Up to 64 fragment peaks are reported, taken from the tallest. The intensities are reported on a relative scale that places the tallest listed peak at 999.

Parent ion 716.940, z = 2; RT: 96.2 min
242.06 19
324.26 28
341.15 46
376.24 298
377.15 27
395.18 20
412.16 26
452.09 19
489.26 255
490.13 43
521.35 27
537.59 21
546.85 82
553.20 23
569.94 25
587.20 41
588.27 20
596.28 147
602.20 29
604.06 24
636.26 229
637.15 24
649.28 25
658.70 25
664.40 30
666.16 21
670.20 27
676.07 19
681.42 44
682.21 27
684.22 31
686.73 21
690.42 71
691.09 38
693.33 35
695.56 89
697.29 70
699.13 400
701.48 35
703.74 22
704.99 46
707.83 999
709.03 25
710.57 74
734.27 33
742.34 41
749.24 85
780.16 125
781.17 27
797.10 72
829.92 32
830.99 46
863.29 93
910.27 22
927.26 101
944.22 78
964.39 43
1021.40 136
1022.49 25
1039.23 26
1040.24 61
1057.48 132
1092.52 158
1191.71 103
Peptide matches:
1) QIVAGTNLFIK[TMT6plex] (0.99)
Chemical formula: C64[13C]4H114N15[15N]O17; Bonds covered: 9 of 10; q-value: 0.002; Source protein: Cystatin-B (Cstb, Q62426); Residues: 46-56; Taxon: Mus musculus; Neutral mass: 1431.865 Da
Annotation:
- precursor-H2O++, 707.83
- y1+, 376.24
- y2+, 489.26
- y3+, 636.26
- y8+, 1092.52
- y9++, 596.28
- y7+, 1021.40
- b10+, 1057.48
- b8-NH3+, 780.16
- y9+, 1191.71
- b9-NH3+, 927.26
- y5+, 863.29
- y4+, 749.24
- y8++, 546.85
- b3+, 341.15
- y6+, 964.39
- y2+ iso1, 490.13
- b7+, 684.22
- y1+ iso1, 377.15
- b8-NH3+ iso1, 781.17
- b4+, 412.16
- y7+ iso1, 1022.49
- y3+ iso1, 637.15
- b6-NH3+, 553.20
- b7-H2O+, 666.16
- b4-NH3+, 395.18
- b5-NH3+, 452.09
- b2+, 242.06

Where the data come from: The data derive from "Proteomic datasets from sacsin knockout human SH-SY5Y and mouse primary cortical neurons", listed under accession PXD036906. This sample is of Mus musculus origin. Protease for the digest: trypsin. The fragments were produced by CID. MS2 resolution: low (0.5 m/z tolerance).